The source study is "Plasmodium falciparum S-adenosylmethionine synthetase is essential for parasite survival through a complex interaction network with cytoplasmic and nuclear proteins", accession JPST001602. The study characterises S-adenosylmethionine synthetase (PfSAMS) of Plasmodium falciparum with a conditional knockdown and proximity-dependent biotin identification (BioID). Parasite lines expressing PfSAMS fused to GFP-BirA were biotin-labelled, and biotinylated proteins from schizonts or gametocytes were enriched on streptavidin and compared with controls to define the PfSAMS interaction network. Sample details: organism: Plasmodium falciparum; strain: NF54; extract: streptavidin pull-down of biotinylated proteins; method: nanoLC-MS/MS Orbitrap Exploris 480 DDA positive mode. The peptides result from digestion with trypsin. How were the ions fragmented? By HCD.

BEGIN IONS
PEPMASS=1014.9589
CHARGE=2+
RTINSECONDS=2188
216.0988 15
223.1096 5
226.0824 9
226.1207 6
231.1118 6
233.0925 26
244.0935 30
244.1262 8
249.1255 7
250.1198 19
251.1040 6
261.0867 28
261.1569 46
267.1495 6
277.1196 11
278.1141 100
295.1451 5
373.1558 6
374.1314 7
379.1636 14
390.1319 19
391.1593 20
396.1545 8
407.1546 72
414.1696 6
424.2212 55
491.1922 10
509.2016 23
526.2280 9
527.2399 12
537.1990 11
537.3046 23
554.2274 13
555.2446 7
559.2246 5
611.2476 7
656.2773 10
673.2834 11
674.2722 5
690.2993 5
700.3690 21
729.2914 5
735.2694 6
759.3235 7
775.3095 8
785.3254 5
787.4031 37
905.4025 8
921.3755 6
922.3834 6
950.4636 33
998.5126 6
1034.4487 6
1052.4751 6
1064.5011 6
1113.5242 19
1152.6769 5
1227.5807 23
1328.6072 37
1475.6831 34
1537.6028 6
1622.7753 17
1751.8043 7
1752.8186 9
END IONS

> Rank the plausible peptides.
YNEFFTNYYSYIYNK
P(correct): 0.99

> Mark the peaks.
216.0988 -> internal TN | 223.1096 -> internal YS-CO | 226.0824 -> internal NE-H2O | 231.1118 -> internal FT-H2O | 233.0925 -> internal YS-H2O | 244.0935 -> internal NE | 244.1262 -> y2-NH3 | 249.1255 -> internal FT | 250.1198 -> a2 | 251.1040 -> internal YS | 261.0867 -> b2-NH3 | 261.1569 -> y2 | 267.1495 -> internal FF-CO | 277.1196 -> internal EF | 278.1141 -> b2 | 295.1451 -> internal FF | 379.1636 -> a3 | 390.1319 -> b3-NH3 | 391.1593 -> internal NEF | 396.1545 -> internal YYS-H2O | 407.1546 -> b3 | 414.1696 -> internal YYS | 424.2212 -> y3 | 526.2280 -> a4 | 537.1990 -> b4-NH3 | 537.3046 -> y4 | 554.2274 -> b4 | 700.3690 -> y5 | 785.3254 -> b6-NH3 | 787.4031 -> y6 | 950.4636 -> y7 | 1113.5242 -> y8 | 1227.5807 -> y9 | 1328.6072 -> y10 | 1475.6831 -> y11 | 1622.7753 -> y12 | 1751.8043 -> y13 | 1752.8186 -> y13 M+1

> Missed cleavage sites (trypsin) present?
Missed sites: 0.